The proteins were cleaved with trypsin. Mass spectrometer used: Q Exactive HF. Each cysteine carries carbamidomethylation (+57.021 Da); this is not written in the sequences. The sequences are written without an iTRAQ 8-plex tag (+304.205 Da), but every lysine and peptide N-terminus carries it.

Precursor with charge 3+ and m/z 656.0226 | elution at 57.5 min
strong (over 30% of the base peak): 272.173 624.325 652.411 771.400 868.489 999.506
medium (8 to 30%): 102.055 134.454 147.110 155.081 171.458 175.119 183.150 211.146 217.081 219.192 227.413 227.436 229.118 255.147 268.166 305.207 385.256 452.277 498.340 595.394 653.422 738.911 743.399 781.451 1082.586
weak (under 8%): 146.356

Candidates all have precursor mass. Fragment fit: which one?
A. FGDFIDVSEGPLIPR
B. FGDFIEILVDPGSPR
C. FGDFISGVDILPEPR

A.

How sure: 0.99
Ions assigned: {"102.055": "imm(E)", "155.081": "int GP", "175.119": "y1", "183.150": "int PL-CO", "211.146": "int PL", "217.081": "int SE", "229.118": "int ID", "255.147": "y2-NH3", "268.166": "int GPL", "272.173": "y2", "385.256": "y3", "452.277": "b1", "498.340": "y4", "595.394": "y5", "624.325": "b3", "652.411": "y6", "743.399": "a4", "771.400": "b4", "781.451": "y7", "868.489": "y8", "999.506": "b6", "1082.586": "y10"}